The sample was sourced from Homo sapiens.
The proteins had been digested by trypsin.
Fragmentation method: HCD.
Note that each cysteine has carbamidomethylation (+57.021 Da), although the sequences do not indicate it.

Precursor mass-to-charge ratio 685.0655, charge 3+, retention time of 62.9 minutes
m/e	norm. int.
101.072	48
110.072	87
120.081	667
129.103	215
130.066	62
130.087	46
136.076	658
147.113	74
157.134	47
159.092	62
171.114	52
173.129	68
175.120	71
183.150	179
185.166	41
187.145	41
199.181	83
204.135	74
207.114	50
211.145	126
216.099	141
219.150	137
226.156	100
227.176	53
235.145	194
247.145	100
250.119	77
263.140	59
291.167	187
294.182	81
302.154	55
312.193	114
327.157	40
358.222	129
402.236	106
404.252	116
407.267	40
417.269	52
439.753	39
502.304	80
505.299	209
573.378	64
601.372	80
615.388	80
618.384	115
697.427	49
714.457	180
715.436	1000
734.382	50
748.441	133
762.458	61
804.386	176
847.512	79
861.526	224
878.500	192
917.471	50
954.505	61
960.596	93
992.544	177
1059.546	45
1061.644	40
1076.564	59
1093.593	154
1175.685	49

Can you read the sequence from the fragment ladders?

A neutral mass of 2052.175 Da follows from the precursor at m/z 685.0655 with charge 3+.

y series (read from the C-terminus; start 19.018, water plus a proton):
y1 147.113: +128.095 = K
y2 204.135: +57.022 = G
y3 291.167: +87.032 = S
y4 404.252: +113.085 = L/I
y5 505.299: +101.047 = T
y6 618.384: +113.085 = L/I
y7 715.436: +97.052 = P
y8 878.500: +163.064 = Y
y9 992.544: +114.044 = N
y10 1093.593: +101.049 = T
What is left from the last y ion to MH+: 959.59 = a gap, not read here

b ions: N-terminus first, starting mass one proton (1.007):
b2 211.145: +210.138 = possibly L/I + P (order not shown)
b4 502.304: +291.159 = possibly K + Y (order not shown)
b5 615.388: +113.084 = L/I
b6 714.457: +99.069 = V
b7 861.526: +147.069 = F
b8 960.596: +99.070 = V
b9 1061.644: +101.048 = T
b10 1175.685: +114.041 = N

From these steps alone: (210.138 Da)(291.159 Da)LVFVTNYPLTLSGK. L = Leu or Ile.

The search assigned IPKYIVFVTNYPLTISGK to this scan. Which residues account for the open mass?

Gap 210.138 -> IP (210.137)
Gap 291.159 -> KY (291.158)
Its calculated mass is 2052.166 Da, and the precursor gives 2052.175.

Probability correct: 0.99
Matched peaks:
mz,ion
120.081,F immonium
129.103,y1-H2O
130.087,y1-NH3
136.076,Y immonium
147.113,y1
183.150,a2
204.135,y2
211.145,b2
216.099,internal TN
219.150,internal VF-CO
226.156,internal PK
247.145,internal VF
291.167,y3
294.182,internal PLT-H2O
312.193,internal PLT
358.222,y7^2
404.252,y4
439.753,y8^2
502.304,b4
505.299,y5
601.372,internal PKYIV
615.388,b5
618.384,y6
697.427,b6-NH3
714.457,b6
715.436,y7
748.441,internal PKYIVF
861.526,b7
878.500,y8
960.596,b8
992.544,y9
1061.644,b9
1076.564,y10-NH3
1093.593,y10
1175.685,b10